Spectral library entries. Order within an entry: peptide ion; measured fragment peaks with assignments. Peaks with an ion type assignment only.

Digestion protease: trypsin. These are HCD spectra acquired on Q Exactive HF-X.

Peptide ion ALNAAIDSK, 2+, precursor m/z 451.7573
    (129.104 404) y1-H2O
    (130.088 242) y1-NH3
    (147.115 542) y1
    (157.136 1000) a2
    (185.131 325) b2
    (234.148 196) y2
    (257.128 105) int. NAA
    (299.175 72) b3
    (349.176 135) y3
    (462.262 101) y4
    (533.299 184) y5
    (604.338 126) y6
    (701.361 85) y7-NH3
    (718.382 308) y7
Match confidence: very high, 99%

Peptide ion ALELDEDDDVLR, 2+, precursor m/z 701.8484
    (102.057 92) immonium E
    (157.136 1000) a2
    (175.122 173) y1
    (185.131 961) b2
    (201.126 57) int. LD-CO
    (215.142 227) int. LE-CO
    (217.085 39) int. DE-CO
    (225.127 80) int. LE-H2O
    (229.122 45) int. LD
    (243.137 155) int. LE
    (245.080 71) int. DE
    (286.181 36) a3
    (288.207 89) y2
    (314.176 490) b3
    (358.167 35) y6-NH3++
    (360.112 23) int. DED
    (387.277 134) y3
    (427.262 31) b4
    (479.716 29) y8-H2O++
    (502.305 124) y4
    (617.332 166) y5
    (732.363 262) y6
    (843.394 63) y7-H2O
    (861.406 304) y7
    (976.435 746) y8
    (1089.521 557) y9
    (1200.555 96) y10-H2O
    (1218.564 316) y10
Match confidence: very high, 99%

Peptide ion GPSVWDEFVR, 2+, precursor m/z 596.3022
    (120.083 194) immonium F
    (127.089 392) a2
    (155.084 327) b2
    (159.093 60) immonium W
    (175.121 142) y1
    (224.106 265) b3-H2O
    (242.117 329) b3
    (323.176 180) b4-H2O
    (421.262 82) y3
    (550.306 242) y4
    (665.337 320) y5
    (851.416 1000) y6
    (950.487 218) y7
    (1037.518 359) y8
Match confidence: very high, 99%

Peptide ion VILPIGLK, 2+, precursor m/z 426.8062
    (129.104 42) y1-H2O
    (130.088 20) y1-NH3
    (147.115 52) y1
    (183.152 50) int. LP-CO
    (185.168 1000) a2
    (199.183 40) int. IL-CO
    (211.147 58) int. LP
    (213.163 554) b2
    (227.179 24) int. IL
    (260.201 27) y2
    (264.185 52) y5++
    (268.169 72) int. PIG
    (317.223 167) y3
    (320.727 38) y6++
    (324.231 11) int. ILP
    (326.249 29) b3
    (381.255 135) int. LPIG
    (430.309 50) y4
    (527.363 596) y5
    (640.448 776) y6
    (753.533 128) y7
Match confidence: very high, 99%

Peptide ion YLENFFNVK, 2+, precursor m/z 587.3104
    (120.083 92) immonium F
    (129.104 128) y1-H2O
    (130.088 45) y1-NH3
    (136.078 1000) immonium Y
    (147.115 102) y1
    (215.142 99) int. LE-CO
    (243.137 42) int. LE
    (244.096 95) int. EN
    (246.185 49) y2
    (249.163 811) a2
    (262.123 60) int. NF
    (277.159 181) b2
    (343.207 30) y3-NH3
    (357.181 49) int. LEN
    (360.229 111) y3
    (373.156 41) int. ENF-H2O
    (391.166 45) int. ENF
    (409.192 46) int. NFF
    (507.300 109) y4
    (654.373 75) y5
    (768.416 154) y6
    (879.447 59) y7-H2O
    (880.444 63) y7-H2O M+1
    (897.458 347) y7
    (1010.545 89) y8
Match confidence: very high, 99%

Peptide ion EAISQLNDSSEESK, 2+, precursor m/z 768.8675
    (101.073 70) immonium Q
    (102.057 48) a1
    (129.104 71) y1-H2O
    (147.115 89) y1
    (173.095 208) a2
    (173.131 50) int. IS-CO
    (183.079 162) b2-H2O
    (198.090 85) int. SQ-H2O
    (201.090 1000) b2
    (201.126 96) int. IS
    (216.101 287) int. SQ
    (234.148 197) y2
    (296.165 228) b3-H2O
    (311.175 69) int. ISQ-H2O
    (314.176 264) b3
    (329.188 129) int. ISQ
    (345.182 67) y3-H2O
    (363.192 97) y3
    (383.197 181) b4-H2O
    (400.227 45) int. AISQ
    (401.210 57) b4
    (492.239 60) y4
    (511.259 123) b5-H2O
    (529.267 83) b5
    (559.767 65) y10-H2O++
    (560.258 44) y10-NH3++
    (568.765 52) y10++
    (579.267 131) y5
    (603.773 54) y11-NH3++
    (612.282 48) y11++
    (624.344 77) b6-H2O
    (642.353 44) b6
    (660.315 47) y12-NH3++
    (666.301 218) y6
    (668.823 60) y12++
    (781.332 235) y7
    (878.351 53) y8-NH3
    (895.376 752) y8
    (990.439 52) y9-H2O
    (1008.462 744) y9
    (1119.501 162) y10-NH3
    (1136.520 171) y10
    (1205.557 64) y11-H2O
    (1206.532 85) y11-NH3
    (1223.555 849) y11
    (1336.650 84) y12
Match confidence: very high, 99%